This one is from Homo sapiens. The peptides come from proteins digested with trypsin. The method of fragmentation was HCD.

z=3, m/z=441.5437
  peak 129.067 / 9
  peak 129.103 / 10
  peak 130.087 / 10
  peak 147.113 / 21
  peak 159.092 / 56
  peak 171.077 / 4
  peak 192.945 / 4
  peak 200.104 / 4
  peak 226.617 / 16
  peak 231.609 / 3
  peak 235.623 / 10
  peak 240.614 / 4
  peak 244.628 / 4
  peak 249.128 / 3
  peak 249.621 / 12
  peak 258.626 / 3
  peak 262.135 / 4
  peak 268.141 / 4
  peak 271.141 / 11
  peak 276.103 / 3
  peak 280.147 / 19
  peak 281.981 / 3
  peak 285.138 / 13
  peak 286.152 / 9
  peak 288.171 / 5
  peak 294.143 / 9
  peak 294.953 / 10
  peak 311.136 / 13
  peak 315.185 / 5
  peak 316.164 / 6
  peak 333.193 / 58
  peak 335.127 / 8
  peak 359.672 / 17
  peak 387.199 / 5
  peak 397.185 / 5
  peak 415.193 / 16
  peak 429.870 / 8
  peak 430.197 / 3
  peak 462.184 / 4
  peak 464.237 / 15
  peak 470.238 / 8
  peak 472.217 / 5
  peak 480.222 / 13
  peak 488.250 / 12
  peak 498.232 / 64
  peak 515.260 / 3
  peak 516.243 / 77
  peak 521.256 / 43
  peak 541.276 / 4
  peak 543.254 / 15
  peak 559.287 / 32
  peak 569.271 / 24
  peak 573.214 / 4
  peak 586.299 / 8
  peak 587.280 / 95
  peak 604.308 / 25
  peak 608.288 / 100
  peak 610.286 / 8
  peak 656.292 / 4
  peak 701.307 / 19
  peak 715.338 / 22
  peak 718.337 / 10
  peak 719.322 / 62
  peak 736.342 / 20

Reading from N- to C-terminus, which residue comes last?
Lysine (K)

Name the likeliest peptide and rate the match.
* ERETAQSGMWK (almost certain)

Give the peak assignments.
- y5, 608.288
- b5, 587.280
- b4, 516.243
- b4-H2O, 498.232
- y6-NH3, 719.322
- y2, 333.193
- imm W, 159.092
- y4, 521.256
- a5, 559.287
- b5-H2O, 569.271
- b6, 715.338
- y1, 147.113
- y6, 736.342
- y6-H2O++, 359.672
- b3, 415.193
- y3, 464.237
- b5-H2O++, 285.138
- b4-H2O++, 249.621
- a4, 488.250
- y1-H2O, 129.103
- y1-NH3, 130.087
- y6-H2O, 718.337
- b5++, 294.143
- b2, 286.152
- y2-NH3, 316.164
- a3, 387.199
- y2-H2O, 315.185
- b3-H2O, 397.185
- b2-H2O, 268.141
- SGMW internal, 462.184
- AQ internal, 200.104
- b8++, 430.197
- b4++, 258.626
- SGM internal, 276.103

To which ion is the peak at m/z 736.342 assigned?
The peak at m/z 736.342 belongs to y6, i.e. the last 6 residues (QSGMWK), charge 1+.

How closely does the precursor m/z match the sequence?
Taking 441.5434 as the calculated m/z, the error equals +0.6 ppm.

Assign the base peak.
It is y5 at m/z 608.288: the last 5 residues (SGMWK), charge 1+.

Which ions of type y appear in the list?
y1, y2, y3, y4, y5 and y6.